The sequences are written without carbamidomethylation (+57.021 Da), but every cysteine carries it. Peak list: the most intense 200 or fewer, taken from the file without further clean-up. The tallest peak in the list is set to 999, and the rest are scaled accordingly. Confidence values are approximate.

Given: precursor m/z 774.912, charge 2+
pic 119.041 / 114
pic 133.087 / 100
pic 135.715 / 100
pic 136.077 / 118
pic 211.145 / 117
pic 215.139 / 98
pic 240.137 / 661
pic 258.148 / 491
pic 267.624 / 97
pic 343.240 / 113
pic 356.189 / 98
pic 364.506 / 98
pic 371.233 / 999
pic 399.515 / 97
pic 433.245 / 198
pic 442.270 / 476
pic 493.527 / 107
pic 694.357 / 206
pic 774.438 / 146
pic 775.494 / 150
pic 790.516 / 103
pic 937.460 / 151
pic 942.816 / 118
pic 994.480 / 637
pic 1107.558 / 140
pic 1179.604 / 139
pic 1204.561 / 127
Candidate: [+43.0058]-TLLAIGGWNFGTQK
ID confidence: 90%
Alternatives: none
PTMs: carbamylation on the N-terminus
Calculated monoisotopic mass: 1547.8096 Da
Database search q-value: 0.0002
Taxon: Homo sapiens
Measured neutral mass: 1547.809 Da
Order not fixed by the main ion series: T1-L2, G7-W8, N9-F10, G11-K14
Ion assignments: 371.233 b3+; 240.137 b2-H2O+; 994.480 y9+; 258.148 b2+; 442.270 b4+; 694.357 y6+; 433.245 y4+; 937.460 y8+; 1107.558 y10+; 343.240 a3+

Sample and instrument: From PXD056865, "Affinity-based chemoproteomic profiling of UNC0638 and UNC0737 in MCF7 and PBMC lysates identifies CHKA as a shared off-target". Biological source: Homo sapiens. Sample conditions: strain: peripheral blood mononuclear cells; material: whole cell lysate; extract: affinity pull-down on immobilised UNC0965 (biotinylated UNC0638). enzyme=trypsin. Measurements were performed with Q Exactive as the instrument. Processing: isotope clusters collapsed and converted to charge 1; other peaks left as measured.